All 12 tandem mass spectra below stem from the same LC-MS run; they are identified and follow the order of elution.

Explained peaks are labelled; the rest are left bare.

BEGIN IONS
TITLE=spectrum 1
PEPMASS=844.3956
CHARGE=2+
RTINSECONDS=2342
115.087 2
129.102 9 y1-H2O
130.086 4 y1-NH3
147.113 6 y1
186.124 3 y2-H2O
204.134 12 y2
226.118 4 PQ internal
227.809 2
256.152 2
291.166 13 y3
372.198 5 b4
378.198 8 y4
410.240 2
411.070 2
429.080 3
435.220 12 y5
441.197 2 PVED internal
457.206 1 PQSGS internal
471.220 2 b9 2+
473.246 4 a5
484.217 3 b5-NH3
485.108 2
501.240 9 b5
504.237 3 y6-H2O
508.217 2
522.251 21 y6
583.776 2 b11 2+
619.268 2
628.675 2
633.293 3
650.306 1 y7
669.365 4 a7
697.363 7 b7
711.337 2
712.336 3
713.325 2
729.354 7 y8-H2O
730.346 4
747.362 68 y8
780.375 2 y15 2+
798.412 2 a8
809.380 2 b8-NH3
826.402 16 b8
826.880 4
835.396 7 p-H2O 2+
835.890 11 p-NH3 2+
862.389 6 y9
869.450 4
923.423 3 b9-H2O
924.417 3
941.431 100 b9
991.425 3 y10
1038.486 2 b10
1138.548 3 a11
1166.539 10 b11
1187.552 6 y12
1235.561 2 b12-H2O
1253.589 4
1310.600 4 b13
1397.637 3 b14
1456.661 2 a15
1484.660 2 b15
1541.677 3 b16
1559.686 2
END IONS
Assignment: AGSREPVEDPQSGSSGK
Probability correct: 0.99
Chemical formula: C67H110N22O29
Precursor error: -2.5 ppm
Explained intensity: 89%
Taxon: Mus musculus
Order taken from the database: A1-G2, S3-R4, P6-V7

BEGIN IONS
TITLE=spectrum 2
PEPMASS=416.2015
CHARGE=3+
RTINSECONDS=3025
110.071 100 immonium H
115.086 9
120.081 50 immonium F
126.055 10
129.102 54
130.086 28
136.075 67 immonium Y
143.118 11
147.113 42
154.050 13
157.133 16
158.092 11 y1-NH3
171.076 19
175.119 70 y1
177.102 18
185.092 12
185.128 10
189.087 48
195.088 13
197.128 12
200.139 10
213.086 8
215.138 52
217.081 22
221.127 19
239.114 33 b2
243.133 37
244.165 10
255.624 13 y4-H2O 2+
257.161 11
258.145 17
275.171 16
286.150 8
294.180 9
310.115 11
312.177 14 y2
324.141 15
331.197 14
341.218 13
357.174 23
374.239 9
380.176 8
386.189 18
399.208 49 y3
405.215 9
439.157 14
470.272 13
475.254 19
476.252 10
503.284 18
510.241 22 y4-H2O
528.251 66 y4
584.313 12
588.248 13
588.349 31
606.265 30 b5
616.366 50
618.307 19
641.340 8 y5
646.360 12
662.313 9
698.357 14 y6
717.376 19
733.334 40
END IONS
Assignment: HTFYGIESHR
Probability correct: 0.99
Chemical formula: C56H79N17O16
Precursor error: -5.1 ppm
Explained intensity: 37%
Taxon: Mus musculus
Order taken from the database: H1-T2, F3-Y4

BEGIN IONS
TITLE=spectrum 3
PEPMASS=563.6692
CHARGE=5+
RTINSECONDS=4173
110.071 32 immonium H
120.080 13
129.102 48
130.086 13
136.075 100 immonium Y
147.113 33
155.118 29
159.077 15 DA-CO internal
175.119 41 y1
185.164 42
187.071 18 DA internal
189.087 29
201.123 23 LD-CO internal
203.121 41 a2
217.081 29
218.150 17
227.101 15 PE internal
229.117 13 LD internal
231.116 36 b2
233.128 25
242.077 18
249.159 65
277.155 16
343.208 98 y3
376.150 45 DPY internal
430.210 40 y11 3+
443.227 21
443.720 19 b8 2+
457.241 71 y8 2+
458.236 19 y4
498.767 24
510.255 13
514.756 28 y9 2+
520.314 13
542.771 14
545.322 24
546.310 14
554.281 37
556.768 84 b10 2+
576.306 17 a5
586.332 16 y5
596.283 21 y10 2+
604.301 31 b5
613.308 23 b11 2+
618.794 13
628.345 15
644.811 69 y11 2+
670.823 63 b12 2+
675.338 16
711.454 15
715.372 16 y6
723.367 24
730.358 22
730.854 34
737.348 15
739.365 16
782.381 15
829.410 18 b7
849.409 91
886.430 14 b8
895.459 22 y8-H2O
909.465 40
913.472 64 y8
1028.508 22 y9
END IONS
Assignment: VMVHHPQGPELDADPYDPTEKDPAR
Probability correct: 0.99
Chemical formula: C122H184N34O41S
Precursor error: +0.6 ppm
Explained intensity: 57%
Taxon: Mus musculus
Order taken from the database: V1-M2, V3-H5, P6-Q7, P9-E10, A13-D14, P18-T19, P23-A24

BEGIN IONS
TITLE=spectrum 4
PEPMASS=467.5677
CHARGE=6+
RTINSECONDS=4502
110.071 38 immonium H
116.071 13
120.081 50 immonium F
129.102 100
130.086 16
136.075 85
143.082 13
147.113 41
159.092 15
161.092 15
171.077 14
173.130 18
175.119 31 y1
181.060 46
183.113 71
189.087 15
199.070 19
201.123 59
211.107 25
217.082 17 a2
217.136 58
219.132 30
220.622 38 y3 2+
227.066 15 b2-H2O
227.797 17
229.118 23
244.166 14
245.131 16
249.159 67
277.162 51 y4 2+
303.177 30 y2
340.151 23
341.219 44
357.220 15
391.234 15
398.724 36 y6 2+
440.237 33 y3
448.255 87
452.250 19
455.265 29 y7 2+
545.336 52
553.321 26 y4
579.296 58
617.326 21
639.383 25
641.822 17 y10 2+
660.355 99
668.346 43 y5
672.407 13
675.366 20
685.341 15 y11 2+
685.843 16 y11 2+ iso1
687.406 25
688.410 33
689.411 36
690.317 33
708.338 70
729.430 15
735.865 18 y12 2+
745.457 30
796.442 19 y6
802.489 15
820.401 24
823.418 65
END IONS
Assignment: EDESIRPFKVETSDEEIKDLHQR
Probability correct: 0.90
Chemical formula: C119H190N34O44
Precursor error: -1.8 ppm
Explained intensity: 24%
Taxon: Mus musculus
Order taken from the database: E1-E11, D14-E16

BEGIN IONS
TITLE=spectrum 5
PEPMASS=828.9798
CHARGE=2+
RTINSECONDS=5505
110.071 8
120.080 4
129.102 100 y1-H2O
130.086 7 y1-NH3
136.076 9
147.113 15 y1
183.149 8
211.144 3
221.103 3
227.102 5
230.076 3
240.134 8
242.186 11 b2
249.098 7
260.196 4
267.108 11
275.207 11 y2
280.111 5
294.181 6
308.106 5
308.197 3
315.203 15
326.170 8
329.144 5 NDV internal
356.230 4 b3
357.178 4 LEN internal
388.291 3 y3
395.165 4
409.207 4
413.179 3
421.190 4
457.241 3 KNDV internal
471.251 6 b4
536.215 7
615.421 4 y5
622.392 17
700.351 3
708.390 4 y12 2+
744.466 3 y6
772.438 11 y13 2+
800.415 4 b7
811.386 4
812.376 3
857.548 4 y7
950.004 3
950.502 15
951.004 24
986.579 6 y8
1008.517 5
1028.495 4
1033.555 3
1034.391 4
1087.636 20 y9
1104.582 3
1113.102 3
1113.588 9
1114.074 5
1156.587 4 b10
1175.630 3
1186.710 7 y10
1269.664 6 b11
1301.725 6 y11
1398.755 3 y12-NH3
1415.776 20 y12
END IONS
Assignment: IKNDVTELENLIKK
Probability correct: 0.99
Chemical formula: C73H129N19O24
Precursor error: -0.4 ppm
Explained intensity: 53%
Taxon: Mus musculus
Order taken from the database: none

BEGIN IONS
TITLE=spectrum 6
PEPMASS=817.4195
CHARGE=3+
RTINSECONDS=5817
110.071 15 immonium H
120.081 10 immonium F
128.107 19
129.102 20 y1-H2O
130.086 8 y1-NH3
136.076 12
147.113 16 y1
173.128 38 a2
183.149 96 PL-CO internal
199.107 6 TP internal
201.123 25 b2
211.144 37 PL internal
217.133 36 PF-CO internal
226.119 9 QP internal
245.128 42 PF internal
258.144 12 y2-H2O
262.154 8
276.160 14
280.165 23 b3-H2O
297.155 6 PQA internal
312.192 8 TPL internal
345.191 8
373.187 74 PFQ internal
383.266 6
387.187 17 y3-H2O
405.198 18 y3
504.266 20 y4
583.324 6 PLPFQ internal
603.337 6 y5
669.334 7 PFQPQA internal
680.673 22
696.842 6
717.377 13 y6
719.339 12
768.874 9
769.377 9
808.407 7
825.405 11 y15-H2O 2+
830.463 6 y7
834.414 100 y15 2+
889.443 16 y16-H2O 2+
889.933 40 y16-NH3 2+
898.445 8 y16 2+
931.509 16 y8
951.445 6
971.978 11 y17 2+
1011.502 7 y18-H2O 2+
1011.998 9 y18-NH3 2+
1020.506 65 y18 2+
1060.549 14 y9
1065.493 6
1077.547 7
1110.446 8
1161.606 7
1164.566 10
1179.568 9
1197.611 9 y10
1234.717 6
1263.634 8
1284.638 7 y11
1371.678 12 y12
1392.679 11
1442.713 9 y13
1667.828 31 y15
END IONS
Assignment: VTPLPFQPQASSHETLNVVEEK
Probability correct: 0.99
Chemical formula: C109H172N28O36
Precursor error: -5.0 ppm
Explained intensity: 82%
Taxon: Mus musculus
Order taken from the database: V1-T2, P3-L4, P8-Q9

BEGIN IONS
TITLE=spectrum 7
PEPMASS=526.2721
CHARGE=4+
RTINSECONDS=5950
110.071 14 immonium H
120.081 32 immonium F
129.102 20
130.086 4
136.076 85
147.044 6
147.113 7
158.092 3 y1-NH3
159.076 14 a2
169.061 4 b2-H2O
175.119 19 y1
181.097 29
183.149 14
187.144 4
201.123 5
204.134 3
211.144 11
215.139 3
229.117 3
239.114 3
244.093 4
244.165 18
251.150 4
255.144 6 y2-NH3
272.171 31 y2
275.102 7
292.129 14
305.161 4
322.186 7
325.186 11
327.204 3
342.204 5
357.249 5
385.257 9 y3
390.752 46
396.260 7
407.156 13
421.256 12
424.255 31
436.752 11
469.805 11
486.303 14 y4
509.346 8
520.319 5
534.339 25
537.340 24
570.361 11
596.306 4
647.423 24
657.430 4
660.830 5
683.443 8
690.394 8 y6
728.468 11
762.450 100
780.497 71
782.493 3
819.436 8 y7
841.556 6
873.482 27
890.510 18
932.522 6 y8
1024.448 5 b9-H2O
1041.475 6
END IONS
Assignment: EGDLTHFNQKLEGFTLPR
Probability correct: 0.90
Chemical formula: C94H144N26O29
Precursor error: +0.0 ppm
Explained intensity: 19%
Taxon: Mus musculus
Order taken from the database: E1-K10, G13-F14

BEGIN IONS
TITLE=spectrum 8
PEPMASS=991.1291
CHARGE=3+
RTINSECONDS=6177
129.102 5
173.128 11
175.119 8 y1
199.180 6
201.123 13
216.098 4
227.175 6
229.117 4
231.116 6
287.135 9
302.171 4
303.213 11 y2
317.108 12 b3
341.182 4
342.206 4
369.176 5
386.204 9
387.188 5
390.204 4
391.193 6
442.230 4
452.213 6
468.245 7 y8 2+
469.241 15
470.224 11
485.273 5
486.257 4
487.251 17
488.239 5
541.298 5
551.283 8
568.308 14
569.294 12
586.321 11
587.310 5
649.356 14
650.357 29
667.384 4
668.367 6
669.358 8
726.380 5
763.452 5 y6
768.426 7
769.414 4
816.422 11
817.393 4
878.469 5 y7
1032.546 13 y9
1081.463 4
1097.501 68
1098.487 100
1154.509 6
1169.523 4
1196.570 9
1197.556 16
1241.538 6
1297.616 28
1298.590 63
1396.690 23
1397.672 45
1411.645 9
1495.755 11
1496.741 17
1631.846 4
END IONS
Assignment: SNDLFPVHHLDNNEFC(+57.02)PGDFVVDKR
Probability correct: 0.90
Chemical formula: C131H191N37O41S
Precursor error: -2.2 ppm
Explained intensity: 8%
Taxon: Mus musculus
Order taken from the database: S1-D3, L4-C16, F20-D23

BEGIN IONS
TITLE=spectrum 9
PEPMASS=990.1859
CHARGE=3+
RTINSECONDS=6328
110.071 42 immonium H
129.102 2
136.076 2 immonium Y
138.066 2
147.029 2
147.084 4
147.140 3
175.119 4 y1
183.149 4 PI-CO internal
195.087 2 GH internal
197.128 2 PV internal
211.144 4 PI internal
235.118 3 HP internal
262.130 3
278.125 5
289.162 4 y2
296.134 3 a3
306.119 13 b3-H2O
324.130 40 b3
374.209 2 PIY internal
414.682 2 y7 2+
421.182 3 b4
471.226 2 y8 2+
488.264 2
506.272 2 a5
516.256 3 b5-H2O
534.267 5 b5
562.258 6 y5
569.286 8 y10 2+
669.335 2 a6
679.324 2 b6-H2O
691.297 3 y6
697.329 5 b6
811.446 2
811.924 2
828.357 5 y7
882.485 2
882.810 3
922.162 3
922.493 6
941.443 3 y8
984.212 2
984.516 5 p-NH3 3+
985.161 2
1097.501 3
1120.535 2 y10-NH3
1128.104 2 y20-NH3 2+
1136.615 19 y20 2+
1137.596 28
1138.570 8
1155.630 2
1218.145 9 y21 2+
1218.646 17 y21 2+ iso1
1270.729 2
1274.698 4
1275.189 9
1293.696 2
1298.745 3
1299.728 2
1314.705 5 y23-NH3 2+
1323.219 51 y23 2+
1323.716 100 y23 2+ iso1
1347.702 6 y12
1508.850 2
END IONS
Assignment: EGHPIYPQLRPGYIPIPVLHEGSENR
Probability correct: 0.90
Chemical formula: C135H206N38O38
Precursor error: +0.1 ppm
Explained intensity: 78%
Taxon: Mus musculus
Order taken from the database: E1-H3, P7-I14, P15-I16, P17-V18, G22-E24

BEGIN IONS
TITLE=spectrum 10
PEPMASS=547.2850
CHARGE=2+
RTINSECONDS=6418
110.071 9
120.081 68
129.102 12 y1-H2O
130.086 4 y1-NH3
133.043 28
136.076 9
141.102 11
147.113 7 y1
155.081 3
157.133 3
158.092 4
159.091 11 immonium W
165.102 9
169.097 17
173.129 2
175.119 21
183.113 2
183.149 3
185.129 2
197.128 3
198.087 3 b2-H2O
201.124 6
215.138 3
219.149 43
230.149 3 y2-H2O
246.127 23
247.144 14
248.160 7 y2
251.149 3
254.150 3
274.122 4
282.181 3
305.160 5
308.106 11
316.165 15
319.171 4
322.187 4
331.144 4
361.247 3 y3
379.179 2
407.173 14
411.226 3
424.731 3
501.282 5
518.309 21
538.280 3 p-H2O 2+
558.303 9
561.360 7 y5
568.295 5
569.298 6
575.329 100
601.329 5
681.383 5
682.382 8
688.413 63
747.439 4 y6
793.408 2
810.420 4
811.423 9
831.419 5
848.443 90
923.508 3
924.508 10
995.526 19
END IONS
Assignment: QSMWSLLTK
Probability correct: 0.90
Chemical formula: C49H80N12O14S
Precursor error: -7.6 ppm
Explained intensity: 8%
Taxon: Mus musculus
Order taken from the database: Q1-M3, S5-L6
Probably mixed in: VFC(+57.02)IGPVFR, charge 2, m/z 547.79; its peaks: y1 175.12, b2 247.14, y2 322.19, b3 407.17, y4 518.31, y5 575.33, y6 688.41, y7 848.44

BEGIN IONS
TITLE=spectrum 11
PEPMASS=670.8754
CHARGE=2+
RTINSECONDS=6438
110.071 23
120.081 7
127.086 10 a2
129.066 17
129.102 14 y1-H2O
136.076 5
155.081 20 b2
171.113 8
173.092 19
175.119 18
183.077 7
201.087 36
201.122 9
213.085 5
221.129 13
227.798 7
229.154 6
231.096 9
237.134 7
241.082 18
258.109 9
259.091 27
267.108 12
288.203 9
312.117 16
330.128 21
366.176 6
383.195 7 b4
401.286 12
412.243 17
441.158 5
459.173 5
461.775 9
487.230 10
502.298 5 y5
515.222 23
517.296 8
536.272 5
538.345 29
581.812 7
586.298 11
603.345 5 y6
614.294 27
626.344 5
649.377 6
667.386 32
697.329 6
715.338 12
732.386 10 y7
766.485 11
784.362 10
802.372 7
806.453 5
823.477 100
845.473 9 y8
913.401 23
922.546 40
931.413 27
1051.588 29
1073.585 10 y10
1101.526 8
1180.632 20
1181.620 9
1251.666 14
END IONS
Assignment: GPLDLIETGQGLK
Probability correct: 0.90
Chemical formula: C59H101N15O20
Precursor error: +1.1 ppm
Explained intensity: 10%
Taxon: Mus musculus
Order taken from the database: G1-P2, G9-K13
Probably mixed in: TFEHVTSEIGAEEAEEVGVEHLLR, charge 4, m/z 671.08; its peaks: y1 175.12, y2 288.20, y3 401.29, b4 515.22, y4 538.35, b5 614.29, y5 667.39, b6 715.34, b7 802.37, y7 823.48, y8 922.55, b8 931.41, y9 1051.59, b10 1101.53, y10 1180.63, y11 1251.67

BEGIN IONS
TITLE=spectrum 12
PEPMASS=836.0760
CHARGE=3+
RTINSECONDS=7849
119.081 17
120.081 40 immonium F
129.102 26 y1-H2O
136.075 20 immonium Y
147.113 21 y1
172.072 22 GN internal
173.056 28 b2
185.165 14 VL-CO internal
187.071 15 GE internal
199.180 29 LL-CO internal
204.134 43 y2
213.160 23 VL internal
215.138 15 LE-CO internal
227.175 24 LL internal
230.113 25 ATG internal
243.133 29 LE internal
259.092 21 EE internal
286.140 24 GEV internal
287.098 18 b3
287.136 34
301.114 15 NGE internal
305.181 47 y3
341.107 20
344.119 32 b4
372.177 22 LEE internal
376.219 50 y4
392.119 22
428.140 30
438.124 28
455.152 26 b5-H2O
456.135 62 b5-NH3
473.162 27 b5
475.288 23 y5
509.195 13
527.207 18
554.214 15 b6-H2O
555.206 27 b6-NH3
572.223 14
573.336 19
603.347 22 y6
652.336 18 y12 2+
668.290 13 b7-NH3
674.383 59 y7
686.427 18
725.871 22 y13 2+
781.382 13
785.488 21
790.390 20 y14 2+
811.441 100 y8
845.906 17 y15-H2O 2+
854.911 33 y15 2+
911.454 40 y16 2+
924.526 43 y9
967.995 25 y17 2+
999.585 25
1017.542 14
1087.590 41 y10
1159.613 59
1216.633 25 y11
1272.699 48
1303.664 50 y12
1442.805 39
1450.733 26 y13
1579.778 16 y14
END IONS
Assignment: DGNGEVLLEEFSEYIHAQVATGK
Probability correct: 0.99
Chemical formula: C110H168N28O39
Precursor error: +1.5 ppm
Explained intensity: 75%
Taxon: Mus musculus
Order taken from the database: D1-G2

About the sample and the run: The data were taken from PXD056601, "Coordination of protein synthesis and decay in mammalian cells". Organism(s): Mus musculus. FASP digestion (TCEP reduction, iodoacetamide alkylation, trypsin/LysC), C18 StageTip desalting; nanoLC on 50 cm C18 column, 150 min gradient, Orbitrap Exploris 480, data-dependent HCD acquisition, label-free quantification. Protein digestion was performed with trypsin. The spectra come from Orbitrap Exploris 480, and fragmentation was by HCD.